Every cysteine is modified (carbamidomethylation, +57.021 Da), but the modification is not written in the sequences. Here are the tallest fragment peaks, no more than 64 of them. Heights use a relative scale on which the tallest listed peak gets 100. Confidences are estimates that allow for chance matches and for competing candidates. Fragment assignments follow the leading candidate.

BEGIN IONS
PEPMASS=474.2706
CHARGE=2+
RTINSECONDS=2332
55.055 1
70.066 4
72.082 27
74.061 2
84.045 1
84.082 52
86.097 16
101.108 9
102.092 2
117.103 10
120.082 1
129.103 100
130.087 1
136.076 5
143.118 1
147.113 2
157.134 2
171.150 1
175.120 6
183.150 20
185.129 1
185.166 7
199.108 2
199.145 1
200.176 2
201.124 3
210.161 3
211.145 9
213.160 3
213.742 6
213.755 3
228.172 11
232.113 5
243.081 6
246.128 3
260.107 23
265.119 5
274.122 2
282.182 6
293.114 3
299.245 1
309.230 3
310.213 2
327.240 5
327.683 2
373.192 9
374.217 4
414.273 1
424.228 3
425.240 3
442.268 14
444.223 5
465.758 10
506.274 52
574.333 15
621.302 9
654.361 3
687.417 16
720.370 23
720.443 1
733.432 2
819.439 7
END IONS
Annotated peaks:
- 70.066: P immonium
- 72.082: V immonium
- 84.082: K-NH3 immonium
- 101.108: a(1)
- 120.082: F immonium
- 175.120: y(1)
- 200.176: a(2)
- 210.161: b(2)-H2O
- 211.145: b(2)-NH3
- 228.172: b(2)
- 299.245: a(3)
- 309.230: b(3)-H2O
- 310.213: b(3)-NH3
- 327.240: b(3)
- 414.273: a(4)
- 425.240: b(4)-NH3
- 442.268: b(4)
- 465.758: p-NH3^2+
- 506.274: y(4)
- 621.302: y(5)
- 720.370: y(6)
- 819.439: y(7)
Candidate: KVVDPFSR, probability 99%
Mods: none; Monoisotopic mass: 946.5236 Da; Error: +3.2 ppm; Intensity explained: 46%; Backbone bonds with an ion: 5 of 7; Source protein: Small ribosomal subunit protein eS1 (RPS1, J9VLP5); Measured neutral mass: 946.527 Da; Stretches of unproven order: P5-S7
Further peaks fit a co-eluting peptide: VCLVTGAAR (2+), giving b(2) 260.107, b(3) 373.192, y(4) 374.217, y(6) 574.333, y(7) 687.417

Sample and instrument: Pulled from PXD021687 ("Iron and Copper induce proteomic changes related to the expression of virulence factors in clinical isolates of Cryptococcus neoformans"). Organism of origin: Cryptococcus neoformans VNI. Peptides were generated by digestion with trypsin. Spectra from Q Exactive HF.